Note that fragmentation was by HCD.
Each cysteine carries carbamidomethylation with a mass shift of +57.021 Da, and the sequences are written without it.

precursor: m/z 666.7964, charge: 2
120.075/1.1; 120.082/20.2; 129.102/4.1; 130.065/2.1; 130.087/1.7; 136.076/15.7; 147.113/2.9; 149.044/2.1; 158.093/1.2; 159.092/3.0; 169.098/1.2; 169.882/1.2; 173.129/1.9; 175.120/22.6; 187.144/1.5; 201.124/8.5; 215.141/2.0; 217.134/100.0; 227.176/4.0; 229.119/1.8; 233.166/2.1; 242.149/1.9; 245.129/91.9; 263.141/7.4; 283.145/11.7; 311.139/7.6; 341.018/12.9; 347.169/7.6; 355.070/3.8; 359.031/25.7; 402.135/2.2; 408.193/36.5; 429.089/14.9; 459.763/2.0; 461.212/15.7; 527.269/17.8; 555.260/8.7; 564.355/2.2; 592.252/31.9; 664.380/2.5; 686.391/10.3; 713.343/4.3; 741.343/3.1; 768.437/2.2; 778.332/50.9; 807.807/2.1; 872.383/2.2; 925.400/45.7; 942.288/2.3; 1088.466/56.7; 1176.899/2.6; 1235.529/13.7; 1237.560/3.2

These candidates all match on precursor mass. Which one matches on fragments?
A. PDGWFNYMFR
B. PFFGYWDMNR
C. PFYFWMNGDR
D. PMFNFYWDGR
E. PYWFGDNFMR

PFYFWMNGDR (C).

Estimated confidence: 0.99
Peak assignments: F immonium at 120.082, Y immonium at 136.076, y1-NH3 at 158.093, W immonium at 159.092, y1 at 175.120, a2 at 217.134, b2 at 245.129, internal FY-CO at 283.145, internal FY at 311.139, y3 at 347.169, b3 at 408.193, y4 at 461.212, a4 at 527.269, b4 at 555.260, y5 at 592.252, a5 at 713.343, b5 at 741.343, y6 at 778.332, b6 at 872.383, y7 at 925.400, y8 at 1088.466, y9 at 1235.529